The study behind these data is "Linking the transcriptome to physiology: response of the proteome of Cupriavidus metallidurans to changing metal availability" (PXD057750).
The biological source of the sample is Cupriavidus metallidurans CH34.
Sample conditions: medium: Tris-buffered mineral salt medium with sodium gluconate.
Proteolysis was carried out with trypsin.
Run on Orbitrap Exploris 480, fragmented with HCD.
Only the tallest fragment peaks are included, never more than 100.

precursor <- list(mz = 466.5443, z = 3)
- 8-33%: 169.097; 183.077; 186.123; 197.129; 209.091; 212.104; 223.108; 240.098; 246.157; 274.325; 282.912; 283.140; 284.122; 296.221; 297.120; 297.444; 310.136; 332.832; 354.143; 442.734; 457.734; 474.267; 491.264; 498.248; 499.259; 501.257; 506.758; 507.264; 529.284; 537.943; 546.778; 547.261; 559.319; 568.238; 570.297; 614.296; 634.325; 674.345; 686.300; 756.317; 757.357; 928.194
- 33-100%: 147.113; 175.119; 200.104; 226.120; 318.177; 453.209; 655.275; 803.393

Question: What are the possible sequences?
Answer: AQIEEATSDYDR [99%]

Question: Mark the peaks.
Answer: 175.12 (y1); 183.08 (b2-NH3); 200.10 (b2); 453.21 (y3); 568.24 (y4); 655.28 (y5); 756.32 (y6)

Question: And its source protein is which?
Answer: Chaperonin GroEL (groEL, Q1LQS4), residues 351 to 362.